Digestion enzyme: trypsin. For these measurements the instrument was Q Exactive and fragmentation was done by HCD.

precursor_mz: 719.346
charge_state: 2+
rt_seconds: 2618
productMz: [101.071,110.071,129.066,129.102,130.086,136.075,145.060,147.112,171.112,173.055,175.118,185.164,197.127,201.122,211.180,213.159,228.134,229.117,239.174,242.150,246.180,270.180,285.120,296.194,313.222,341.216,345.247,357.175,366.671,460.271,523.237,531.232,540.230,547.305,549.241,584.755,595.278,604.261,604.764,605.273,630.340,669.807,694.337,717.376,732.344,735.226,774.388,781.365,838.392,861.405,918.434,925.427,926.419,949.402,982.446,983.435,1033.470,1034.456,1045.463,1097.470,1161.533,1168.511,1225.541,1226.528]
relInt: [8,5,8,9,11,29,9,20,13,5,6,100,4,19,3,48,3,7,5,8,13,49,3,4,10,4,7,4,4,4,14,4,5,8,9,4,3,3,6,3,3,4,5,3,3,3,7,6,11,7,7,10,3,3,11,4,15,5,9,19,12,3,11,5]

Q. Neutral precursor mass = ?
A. 1436.677 Da, obtained as 2 × (m/z − 1.00728).

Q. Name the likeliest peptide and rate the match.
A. VLGAN[+0.9840]GSGSM[+15.9949]SDVVK
Confidence: very high

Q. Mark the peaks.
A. y1 = 147.11, y2 = 246.18, y3 = 345.25, y4 = 460.27, y5 = 547.31, y6 = 694.34, y7 = 781.37, y8 = 838.39, y9 = 925.43, y10 = 982.45, y11 = 1097.47, y11^2+ = 549.24, y12 = 1168.51, y12^2+ = 584.76, y13 = 1225.54, y14^2+ = 669.81, b2 = 213.16, b3 = 270.18, b4 = 341.22, y1-H2O = 129.10, y1-NH3 = 130.09, y6-CH4SO = 630.34, y7-CH4SO = 717.38, y11-CH4SO = 1033.47, y11-H2O^2+ = 540.23, y13-CH4SO = 1161.53, y13-H2O^2+ = 604.26, y13-NH3^2+ = 604.76, a2 = 185.16, a4 = 313.22, internal-GA-CO = 101.07, internal-GA = 129.07, internal-GS = 145.06, internal-LG = 171.11, internal-N[+0.9840]G = 173.06, internal-LGA = 242.15, internal-LGAN[+0.9840] = 357.18

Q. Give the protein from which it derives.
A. Uncharacterized protein (DASC09_026390, A0AAV5QL13, Saccharomycopsis crataegensis), residues 296 to 310.

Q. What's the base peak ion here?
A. m/z 185.164: a2, the first 2 residues (VL), charge 1+, minus CO.

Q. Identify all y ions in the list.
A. y1, y2, y3, y4, y5, y6, y7, y8, y9, y10, y11, y12, y13 and y14.